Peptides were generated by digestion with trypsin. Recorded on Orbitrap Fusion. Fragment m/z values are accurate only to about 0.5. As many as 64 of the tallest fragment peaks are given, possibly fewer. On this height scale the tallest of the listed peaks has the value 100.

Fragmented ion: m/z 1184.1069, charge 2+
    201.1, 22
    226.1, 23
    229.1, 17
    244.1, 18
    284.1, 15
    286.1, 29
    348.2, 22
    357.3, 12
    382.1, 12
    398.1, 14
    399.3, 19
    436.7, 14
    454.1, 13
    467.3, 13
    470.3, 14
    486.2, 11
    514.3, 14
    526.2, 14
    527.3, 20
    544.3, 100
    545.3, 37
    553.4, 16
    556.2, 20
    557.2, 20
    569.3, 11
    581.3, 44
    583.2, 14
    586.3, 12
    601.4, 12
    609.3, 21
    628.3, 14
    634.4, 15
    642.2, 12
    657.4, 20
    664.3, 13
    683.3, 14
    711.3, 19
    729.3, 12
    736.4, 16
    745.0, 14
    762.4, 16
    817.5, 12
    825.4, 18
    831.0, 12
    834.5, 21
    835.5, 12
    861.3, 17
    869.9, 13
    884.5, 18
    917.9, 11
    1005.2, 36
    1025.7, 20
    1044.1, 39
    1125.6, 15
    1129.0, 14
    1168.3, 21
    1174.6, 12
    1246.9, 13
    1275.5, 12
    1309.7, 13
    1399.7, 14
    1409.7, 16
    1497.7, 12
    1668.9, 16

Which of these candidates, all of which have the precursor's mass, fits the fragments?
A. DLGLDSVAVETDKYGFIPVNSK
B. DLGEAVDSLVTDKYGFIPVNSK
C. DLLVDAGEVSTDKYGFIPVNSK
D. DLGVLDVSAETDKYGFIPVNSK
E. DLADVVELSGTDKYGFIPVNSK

Answer: A
Per candidate, the matched b and y ions number 12 for A, 9 for B, 7 for C, 8 for D and 7 for E.

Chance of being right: 0.99
Annotated peaks: 348.2 [y3]; 544.3 [y5]; 657.4 [y6]; 861.3 [y8]; 634.4 [y11++]; 1497.7 [y13]; 834.5 [y15++]; 229.1 [b2]; 286.1 [b3]; 399.3 [b4]; 514.3 [b5]; 527.3 [y5-NH3]; 583.2 [b6-H2O]; 201.1 [a2]; 486.2 [a5]; 545.3 [y5 isotope]